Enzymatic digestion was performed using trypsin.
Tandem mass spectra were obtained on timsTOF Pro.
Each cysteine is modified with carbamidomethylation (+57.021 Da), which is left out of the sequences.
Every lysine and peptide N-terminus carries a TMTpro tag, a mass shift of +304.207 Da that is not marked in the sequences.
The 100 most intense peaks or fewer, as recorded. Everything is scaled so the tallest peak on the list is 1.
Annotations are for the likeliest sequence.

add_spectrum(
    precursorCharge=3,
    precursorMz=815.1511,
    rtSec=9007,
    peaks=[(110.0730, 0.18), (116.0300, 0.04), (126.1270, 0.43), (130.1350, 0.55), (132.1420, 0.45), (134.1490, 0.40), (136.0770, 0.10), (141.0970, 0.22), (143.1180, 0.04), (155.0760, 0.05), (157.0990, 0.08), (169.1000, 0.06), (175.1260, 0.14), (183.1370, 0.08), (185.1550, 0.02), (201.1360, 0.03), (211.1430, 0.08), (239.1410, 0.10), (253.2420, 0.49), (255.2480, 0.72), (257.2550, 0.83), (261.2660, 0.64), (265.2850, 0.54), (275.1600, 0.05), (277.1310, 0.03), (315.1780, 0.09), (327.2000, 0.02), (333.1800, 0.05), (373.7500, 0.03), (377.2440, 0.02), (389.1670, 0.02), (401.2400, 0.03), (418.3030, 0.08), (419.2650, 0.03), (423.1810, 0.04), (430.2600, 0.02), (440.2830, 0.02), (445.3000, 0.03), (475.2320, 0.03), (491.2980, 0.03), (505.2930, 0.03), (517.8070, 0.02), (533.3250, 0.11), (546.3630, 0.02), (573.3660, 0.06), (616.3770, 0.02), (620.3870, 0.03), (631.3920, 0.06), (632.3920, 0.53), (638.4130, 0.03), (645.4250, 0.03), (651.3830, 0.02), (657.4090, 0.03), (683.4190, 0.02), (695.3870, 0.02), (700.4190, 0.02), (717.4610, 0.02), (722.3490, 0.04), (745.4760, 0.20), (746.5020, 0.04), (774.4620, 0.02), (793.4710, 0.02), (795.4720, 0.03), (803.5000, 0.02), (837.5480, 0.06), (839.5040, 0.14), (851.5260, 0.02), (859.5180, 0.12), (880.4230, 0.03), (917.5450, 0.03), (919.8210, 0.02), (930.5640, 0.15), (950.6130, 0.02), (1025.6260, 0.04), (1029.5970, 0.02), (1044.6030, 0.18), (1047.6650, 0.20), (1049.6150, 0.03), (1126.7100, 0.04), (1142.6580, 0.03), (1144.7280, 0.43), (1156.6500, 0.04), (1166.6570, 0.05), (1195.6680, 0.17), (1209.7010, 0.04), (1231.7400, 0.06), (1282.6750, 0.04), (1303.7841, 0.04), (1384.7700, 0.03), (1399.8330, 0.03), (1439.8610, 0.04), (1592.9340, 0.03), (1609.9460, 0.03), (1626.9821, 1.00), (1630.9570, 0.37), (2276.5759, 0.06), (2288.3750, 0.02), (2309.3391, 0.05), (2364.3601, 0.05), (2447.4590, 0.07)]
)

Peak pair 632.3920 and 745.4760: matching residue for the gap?
The observed gap, 113.0840, agrees with the residue mass of leucine or isoleucine (L/I), 113.0841.

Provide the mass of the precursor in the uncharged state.
From (m/z − 1.00728) × 3 we get 2442.431 Da.

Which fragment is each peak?
110.07: imm H; 126.13: tag reporter; 130.14: tag reporter; 132.14: tag reporter; 134.15: tag reporter; 327.20: int. VIN; 419.27: y7++; 440.28: int. IVIN; 533.33: b2+; 616.38: y11++; 620.39: y5-NH3+; 632.39: b3+; 700.42: y13++; 745.48: b4+; 859.52: b5+; 930.56: b6+; 950.61: y8+; 1044.60: b7+; 1047.67: y9+; 1126.71: y10-H2O+; 1144.73: y10+; 1195.67: b9-NH3+; 1231.74: y11+; 1282.68: b10-NH3+; 1399.83: y13+

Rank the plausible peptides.
DIVINANPASPPISLLVLHR [0.98]